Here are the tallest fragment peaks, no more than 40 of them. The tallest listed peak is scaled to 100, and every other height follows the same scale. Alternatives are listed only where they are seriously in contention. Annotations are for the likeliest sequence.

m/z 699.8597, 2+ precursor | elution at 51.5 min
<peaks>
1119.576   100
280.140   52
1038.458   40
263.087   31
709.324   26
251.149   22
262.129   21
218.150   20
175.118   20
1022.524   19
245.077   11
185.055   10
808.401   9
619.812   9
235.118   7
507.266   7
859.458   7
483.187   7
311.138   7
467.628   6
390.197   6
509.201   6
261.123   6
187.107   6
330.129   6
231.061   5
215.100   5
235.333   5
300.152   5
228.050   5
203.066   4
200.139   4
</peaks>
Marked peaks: y1 at 175.118; y7 at 859.458; y8 at 1022.524; y9 at 1119.576; b3 at 280.140; y10-H2O++ at 619.812; b3-H2O at 262.129; internal HP at 235.118; internal PY at 261.123
Possible sequences:
1. AAHPYLNETVQR (90%)
Modifications: none
Cleavages seen: 4 of 11
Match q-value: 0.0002
Source protein: YgjP-like metallopeptidase domain-containing protein (SPO3899, Q5LPW3)
Residues: 136-147
Precursor neutral mass: 1397.705 Da
Order not shown by the fragments: A1-H3, L6-Q11

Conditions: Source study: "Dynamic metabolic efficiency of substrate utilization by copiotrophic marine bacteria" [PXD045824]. Organisms in this study: Alteromonas macleodii and Ruegeria pomeroyi DSS-3. Conditions of this sample: strain: DSS-3; material: cells; medium: acetate. The sample was digested using trypsin. The instrument in this experiment was Orbitrap Fusion.